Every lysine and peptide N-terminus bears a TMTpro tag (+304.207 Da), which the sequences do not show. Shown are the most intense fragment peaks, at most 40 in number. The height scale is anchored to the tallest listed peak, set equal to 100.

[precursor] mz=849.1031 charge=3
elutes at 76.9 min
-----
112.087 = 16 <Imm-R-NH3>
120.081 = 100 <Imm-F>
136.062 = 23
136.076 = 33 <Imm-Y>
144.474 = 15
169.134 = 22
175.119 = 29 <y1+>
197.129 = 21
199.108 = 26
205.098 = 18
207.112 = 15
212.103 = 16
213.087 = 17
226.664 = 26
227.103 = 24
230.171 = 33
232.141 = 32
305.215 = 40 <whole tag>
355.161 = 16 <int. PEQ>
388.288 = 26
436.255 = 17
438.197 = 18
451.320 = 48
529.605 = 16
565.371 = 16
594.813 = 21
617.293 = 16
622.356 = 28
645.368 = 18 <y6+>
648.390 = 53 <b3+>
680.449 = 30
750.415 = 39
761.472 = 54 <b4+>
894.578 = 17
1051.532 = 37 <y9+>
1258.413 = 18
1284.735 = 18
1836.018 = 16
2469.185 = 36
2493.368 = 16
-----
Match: ELTLPEQTFMGYWTIGQAR
Assignment confidence: 0.90
Not ruled out: none close
Modifications: only the fixed ones
Mass error: -5.2 ppm
Backbone bonds with an ion: 5 of 18
Protein match: von Willebrand factor A domain-containing protein 8 (VWA8, A3KMH1)
Location: 1039-1057
Taxon: Homo sapiens
Order not fixed by the main ion series: E1-T3, P5-M10, G11-W13, T14-A18

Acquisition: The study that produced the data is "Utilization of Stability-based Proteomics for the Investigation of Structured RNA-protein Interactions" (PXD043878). Sample organism: Homo sapiens. Conditions of this sample: strain: LNCaP; material: nuclear lysate. enzyme=trypsin. Measured on Orbitrap Exploris 480 (HCD).